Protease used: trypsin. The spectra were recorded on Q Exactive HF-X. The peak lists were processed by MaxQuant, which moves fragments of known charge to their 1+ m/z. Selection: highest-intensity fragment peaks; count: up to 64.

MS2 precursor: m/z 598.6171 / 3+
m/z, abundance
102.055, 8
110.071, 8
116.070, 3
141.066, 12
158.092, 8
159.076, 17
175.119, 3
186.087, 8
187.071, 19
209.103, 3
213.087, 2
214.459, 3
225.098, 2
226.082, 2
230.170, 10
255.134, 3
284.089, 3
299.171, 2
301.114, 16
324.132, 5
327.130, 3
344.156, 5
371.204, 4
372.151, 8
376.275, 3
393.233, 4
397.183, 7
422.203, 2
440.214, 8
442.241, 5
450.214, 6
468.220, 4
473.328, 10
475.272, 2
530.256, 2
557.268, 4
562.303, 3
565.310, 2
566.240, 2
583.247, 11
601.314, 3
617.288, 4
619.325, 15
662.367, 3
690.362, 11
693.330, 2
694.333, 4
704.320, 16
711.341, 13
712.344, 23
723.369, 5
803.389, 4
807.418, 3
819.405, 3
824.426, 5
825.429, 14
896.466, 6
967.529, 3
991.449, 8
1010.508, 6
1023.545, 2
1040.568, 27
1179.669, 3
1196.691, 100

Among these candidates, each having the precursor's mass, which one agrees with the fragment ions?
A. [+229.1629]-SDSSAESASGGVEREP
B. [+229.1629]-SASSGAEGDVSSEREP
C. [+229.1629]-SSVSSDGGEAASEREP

The answer is B. Counting the matched b and y ions gives 2 for A, 11 for B and 3 for C.

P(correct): 0.99
Annotated peaks: 704.320 y_6 | 619.325 b_5 | 690.362 b_6 | 230.170 tag ion | 102.055 imm E | 991.449 b_9 | 617.288 y_5 | 803.389 y_7 | 819.405 b_7 | 662.367 a_6 | 116.070 y_1 | 562.303 b_4 | 601.314 b_5-H2O | 475.272 b_3 | 530.256 y_4